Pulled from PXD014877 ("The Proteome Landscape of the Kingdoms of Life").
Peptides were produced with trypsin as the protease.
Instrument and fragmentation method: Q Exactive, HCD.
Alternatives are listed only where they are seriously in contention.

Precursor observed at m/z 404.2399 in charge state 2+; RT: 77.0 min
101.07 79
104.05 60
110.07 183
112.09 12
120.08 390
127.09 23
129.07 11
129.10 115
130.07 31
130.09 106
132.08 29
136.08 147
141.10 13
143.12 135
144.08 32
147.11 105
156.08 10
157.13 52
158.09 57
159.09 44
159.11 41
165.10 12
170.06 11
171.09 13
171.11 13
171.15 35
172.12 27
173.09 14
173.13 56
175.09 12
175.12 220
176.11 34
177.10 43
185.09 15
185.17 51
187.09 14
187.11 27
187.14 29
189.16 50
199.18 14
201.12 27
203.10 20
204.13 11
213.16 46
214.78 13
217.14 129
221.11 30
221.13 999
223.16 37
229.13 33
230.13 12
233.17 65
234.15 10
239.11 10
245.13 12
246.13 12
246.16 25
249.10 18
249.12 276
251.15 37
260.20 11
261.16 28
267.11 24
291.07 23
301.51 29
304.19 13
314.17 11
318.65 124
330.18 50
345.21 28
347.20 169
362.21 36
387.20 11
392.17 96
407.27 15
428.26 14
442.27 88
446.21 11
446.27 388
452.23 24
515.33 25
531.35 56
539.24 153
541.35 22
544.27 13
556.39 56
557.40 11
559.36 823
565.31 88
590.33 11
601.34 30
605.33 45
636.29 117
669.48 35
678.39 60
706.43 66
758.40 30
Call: TFLVTAR (0.99)
Modified residues: none | Precursor mass error: +0.3 ppm | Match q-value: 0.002 | Residues whose order the peaks leave open: none
Peak identities:
- y1, 175.12
- y2, 246.16
- y3, 347.20
- y4, 446.27
- y5, 559.36
- y6, 706.43
- b2, 249.12
- b3, 362.21
- y1-NH3, 158.09
- y2-NH3, 229.13
- y3-NH3, 330.18
- y4-H2O, 428.26
- y5-H2O, 541.35
- a2, 221.13
- internal-TA, 173.09
- internal-VT-CO, 173.13
- internal-LV-CO, 185.17
- internal-VT, 201.12
- internal-LV, 213.16
- internal-FL-CO, 233.17
- internal-FL, 261.16
- Imm-R-NH3, 112.09
- Imm-F, 120.08